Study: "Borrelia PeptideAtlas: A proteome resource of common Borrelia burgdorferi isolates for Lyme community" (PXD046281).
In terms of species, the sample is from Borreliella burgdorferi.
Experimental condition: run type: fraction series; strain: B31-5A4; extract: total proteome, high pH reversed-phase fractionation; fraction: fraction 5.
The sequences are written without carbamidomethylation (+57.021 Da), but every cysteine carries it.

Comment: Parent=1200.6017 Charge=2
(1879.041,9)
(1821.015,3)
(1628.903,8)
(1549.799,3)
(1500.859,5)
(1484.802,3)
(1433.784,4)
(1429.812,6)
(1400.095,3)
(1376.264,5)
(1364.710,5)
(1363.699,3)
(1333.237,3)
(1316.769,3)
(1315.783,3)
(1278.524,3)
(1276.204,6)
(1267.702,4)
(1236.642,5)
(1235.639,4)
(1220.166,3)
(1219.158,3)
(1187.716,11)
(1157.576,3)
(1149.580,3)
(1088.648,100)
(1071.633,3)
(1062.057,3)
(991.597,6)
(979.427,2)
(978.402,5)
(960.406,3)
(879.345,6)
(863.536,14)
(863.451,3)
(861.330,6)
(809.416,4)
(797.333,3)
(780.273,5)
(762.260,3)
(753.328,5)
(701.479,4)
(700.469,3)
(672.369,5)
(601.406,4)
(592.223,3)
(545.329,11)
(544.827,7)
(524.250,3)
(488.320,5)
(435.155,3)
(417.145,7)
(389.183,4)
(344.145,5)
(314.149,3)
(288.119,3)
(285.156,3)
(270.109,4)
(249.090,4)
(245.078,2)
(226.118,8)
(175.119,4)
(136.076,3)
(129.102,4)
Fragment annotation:
ion	m/z
y1 +R	175.119
y4 +SLL	488.320
y5 +L	601.406
y6 +V	700.469
y7 +Y	863.536
y8 +Q	991.597
y9 +P	1088.648
y10 +V	1187.716
y11 +Q	1315.783
y12 +N	1429.812
y13 +A	1500.859
y14 +Q	1628.903
y9-NH3	1071.633
int PQ	226.118
int QAN	314.149
int PQY	389.183
imm(Y)	136.076
y11 iso1	1316.769
Sequences that fit:
#1 S[+79.9663]AMAM[+15.9949]IAQANQVPQYVLSLLR, probability 0.70
#2 S[+79.9663]AM[+15.9949]AMIAQANQVPQYVLSLLR, probability 0.30
Too few site-determining ions to place the modification firmly.
Measured neutral mass: 2399.189 Da